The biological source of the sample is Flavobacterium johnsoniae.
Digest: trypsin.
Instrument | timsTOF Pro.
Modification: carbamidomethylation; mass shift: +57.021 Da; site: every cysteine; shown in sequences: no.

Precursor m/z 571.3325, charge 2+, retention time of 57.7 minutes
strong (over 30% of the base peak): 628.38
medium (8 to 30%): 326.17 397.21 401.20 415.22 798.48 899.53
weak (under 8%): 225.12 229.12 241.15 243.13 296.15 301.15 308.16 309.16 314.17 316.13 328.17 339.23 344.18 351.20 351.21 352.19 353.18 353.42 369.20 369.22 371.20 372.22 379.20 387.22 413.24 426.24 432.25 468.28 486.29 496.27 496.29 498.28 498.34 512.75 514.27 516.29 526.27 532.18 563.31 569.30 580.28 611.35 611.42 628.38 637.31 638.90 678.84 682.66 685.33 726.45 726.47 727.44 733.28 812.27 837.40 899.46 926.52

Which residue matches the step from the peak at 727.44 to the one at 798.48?
It works out to 71.04, which fits alanine (A) (residue mass 71.04).

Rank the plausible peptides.
EITAVPVLGSR
Posterior probability: 99%

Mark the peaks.
628.38 is y6 | 899.53 is y9 | 397.21 is b4-H2O | 326.17 is b3-H2O | 798.48 is y8 | 415.22 is b4 | 344.18 is b3 | 727.44 is y7 | 432.25 is y4 | 611.35 is y6-NH3 | 243.13 is b2 | 387.22 is a4 | 225.12 is b2-H2O | 496.27 is b5-H2O

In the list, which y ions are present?
y4, y6, y7, y8 and y9.

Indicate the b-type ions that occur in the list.
b2, b3 and b4.